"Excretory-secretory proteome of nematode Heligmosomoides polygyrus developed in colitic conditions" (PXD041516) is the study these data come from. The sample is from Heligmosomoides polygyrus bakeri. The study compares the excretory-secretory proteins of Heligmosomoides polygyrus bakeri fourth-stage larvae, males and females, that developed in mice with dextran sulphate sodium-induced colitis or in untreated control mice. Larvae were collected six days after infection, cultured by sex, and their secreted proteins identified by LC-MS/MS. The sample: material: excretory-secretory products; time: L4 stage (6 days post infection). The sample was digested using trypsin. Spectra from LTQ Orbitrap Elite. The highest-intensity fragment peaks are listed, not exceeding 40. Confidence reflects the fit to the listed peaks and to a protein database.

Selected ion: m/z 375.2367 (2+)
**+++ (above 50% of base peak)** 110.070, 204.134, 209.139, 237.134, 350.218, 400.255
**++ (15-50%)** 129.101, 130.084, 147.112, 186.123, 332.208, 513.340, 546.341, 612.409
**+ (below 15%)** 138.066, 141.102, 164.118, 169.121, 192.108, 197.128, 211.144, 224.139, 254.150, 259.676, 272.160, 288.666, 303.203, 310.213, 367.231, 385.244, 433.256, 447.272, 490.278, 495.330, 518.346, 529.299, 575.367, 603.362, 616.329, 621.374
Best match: HVIPVGK (0.99)
Modifications: none | Formula: C35H60N10O8 | Error: -0.9 ppm | Matched intensity: 93% | Cleavages seen: 6 of 6 | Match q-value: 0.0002 | Neutral mass: 748.459 Da
Fragment ions:
- y1, 147.112
- y2, 204.134
- y3, 303.203
- y4, 400.255
- y5, 513.340
- y6, 612.409
- b2, 237.134
- b3, 350.218
- b4, 447.272
- b4^2+, 224.139
- b5, 546.341
- b6, 603.362
- y1-18, 129.101
- y1-17, 130.084
- y2-18, 186.123
- b3-18, 332.208
- a2, 209.139
- a5, 518.346
- a6, 575.367
- internal-PV, 197.128
- internal-IP, 211.144
- internal-PVG, 254.150
- internal-VIP, 310.213
- internal-IPVG, 367.231
- Imm-H, 110.070